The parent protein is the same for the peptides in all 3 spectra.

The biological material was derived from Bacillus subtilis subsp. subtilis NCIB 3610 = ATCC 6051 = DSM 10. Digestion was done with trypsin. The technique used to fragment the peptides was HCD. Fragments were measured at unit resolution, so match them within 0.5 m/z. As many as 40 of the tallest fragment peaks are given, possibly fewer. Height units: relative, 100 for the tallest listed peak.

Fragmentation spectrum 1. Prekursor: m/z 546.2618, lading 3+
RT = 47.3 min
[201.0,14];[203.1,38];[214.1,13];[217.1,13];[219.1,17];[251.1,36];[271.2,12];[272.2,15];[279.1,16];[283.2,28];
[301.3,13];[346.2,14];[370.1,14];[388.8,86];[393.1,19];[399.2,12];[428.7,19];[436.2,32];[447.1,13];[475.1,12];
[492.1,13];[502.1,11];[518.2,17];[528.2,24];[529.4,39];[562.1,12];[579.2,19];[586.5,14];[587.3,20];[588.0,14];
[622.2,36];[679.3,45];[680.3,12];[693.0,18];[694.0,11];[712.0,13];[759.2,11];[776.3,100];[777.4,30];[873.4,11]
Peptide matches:
* FMNVSPANPGWFNR - almost certain, 99%
Fragment ions:
[201.0,14] = unassigned;[203.1,38] = unassigned;[214.1,13] = unassigned;[217.1,13] = unassigned;[219.1,17] = unassigned;[251.1,36] = a2;[271.2,12] = unassigned;[272.2,15] = unassigned;[279.1,16] = b2;[283.2,28] = unassigned;
[301.3,13] = unassigned;[346.2,14] = unassigned;[370.1,14] = unassigned;[388.8,86] = y6^2+;[393.1,19] = b3;[399.2,12] = unassigned;[428.7,19] = unassigned;[436.2,32] = y3;[447.1,13] = unassigned;[475.1,12] = unassigned;
[492.1,13] = b4;[502.1,11] = unassigned;[518.2,17] = unassigned;[528.2,24] = unassigned;[529.4,39] = unassigned;[562.1,12] = unassigned;[579.2,19] = b5;[586.5,14] = unassigned;[587.3,20] = unassigned;[588.0,14] = unassigned;
[622.2,36] = y4;[679.3,45] = y5;[680.3,12] = y5 isotope;[693.0,18] = unassigned;[694.0,11] = unassigned;[712.0,13] = unassigned;[759.2,11] = unassigned;[776.3,100] = y6;[777.4,30] = y6 isotope;[873.4,11] = unassigned

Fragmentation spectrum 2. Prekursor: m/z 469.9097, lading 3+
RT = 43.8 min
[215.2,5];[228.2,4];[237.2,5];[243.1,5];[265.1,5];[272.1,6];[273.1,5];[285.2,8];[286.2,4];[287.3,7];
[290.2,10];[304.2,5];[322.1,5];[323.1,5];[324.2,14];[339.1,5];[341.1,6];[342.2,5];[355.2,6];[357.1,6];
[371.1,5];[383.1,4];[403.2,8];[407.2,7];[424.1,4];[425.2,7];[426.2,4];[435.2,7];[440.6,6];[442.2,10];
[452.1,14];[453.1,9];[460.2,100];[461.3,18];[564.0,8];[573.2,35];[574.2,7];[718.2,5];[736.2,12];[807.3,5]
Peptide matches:
* YTGLEGDVLGIDR - almost certain, 99%
Fragment ions:
[215.2,5] = unassigned;[228.2,4] = unassigned;[237.2,5] = a2;[243.1,5] = unassigned;[265.1,5] = b2;[272.1,6] = y2-H2O;[273.1,5] = unassigned;[285.2,8] = unassigned;[286.2,4] = unassigned;[287.3,7] = unassigned;
[290.2,10] = y2;[304.2,5] = unassigned;[322.1,5] = b3;[323.1,5] = unassigned;[324.2,14] = unassigned;[339.1,5] = unassigned;[341.1,6] = unassigned;[342.2,5] = unassigned;[355.2,6] = unassigned;[357.1,6] = unassigned;
[371.1,5] = unassigned;[383.1,4] = unassigned;[403.2,8] = y3;[407.2,7] = a4;[424.1,4] = unassigned;[425.2,7] = unassigned;[426.2,4] = unassigned;[435.2,7] = b4;[440.6,6] = unassigned;[442.2,10] = y4-H2O;
[452.1,14] = unassigned;[453.1,9] = unassigned;[460.2,100] = y4;[461.3,18] = y4 isotope;[564.0,8] = unassigned;[573.2,35] = y5;[574.2,7] = y5 isotope;[718.2,5] = b7-H2O;[736.2,12] = b7;[807.3,5] = unassigned

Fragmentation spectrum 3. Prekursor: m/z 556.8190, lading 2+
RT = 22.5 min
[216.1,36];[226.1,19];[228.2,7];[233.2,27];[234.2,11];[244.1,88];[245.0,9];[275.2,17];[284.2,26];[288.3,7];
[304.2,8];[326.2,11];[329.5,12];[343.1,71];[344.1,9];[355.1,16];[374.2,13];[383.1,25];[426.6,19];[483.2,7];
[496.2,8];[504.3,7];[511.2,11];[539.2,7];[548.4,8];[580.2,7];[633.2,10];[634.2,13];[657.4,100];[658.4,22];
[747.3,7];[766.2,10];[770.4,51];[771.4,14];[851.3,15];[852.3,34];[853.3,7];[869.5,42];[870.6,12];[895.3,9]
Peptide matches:
* NEVLPADVKK - almost certain, 99%
Fragment ions:
[216.1,36] = a2;[226.1,19] = b2-H2O;[228.2,7] = unassigned;[233.2,27] = unassigned;[234.2,11] = unassigned;[244.1,88] = b2;[245.0,9] = unassigned;[275.2,17] = y2;[284.2,26] = unassigned;[288.3,7] = unassigned;
[304.2,8] = unassigned;[326.2,11] = b3-NH3;[329.5,12] = unassigned;[343.1,71] = b3;[344.1,9] = unassigned;[355.1,16] = unassigned;[374.2,13] = y3;[383.1,25] = unassigned;[426.6,19] = unassigned;[483.2,7] = unassigned;
[496.2,8] = unassigned;[504.3,7] = unassigned;[511.2,11] = unassigned;[539.2,7] = unassigned;[548.4,8] = unassigned;[580.2,7] = unassigned;[633.2,10] = unassigned;[634.2,13] = unassigned;[657.4,100] = y6;[658.4,22] = y6 isotope;
[747.3,7] = unassigned;[766.2,10] = unassigned;[770.4,51] = y7;[771.4,14] = y7 isotope;[851.3,15] = unassigned;[852.3,34] = unassigned;[853.3,7] = unassigned;[869.5,42] = y8;[870.6,12] = y8 isotope;[895.3,9] = unassigned

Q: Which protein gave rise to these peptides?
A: Transketolase (tkt, P45694).

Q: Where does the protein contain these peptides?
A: FMNVSPANPGWFNR (45-58), NEVLPADVKK (600-609), YTGLEGDVLGIDR (624-636).

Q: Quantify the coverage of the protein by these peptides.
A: The peptides include 37 of the 667 residues of the protein (6%).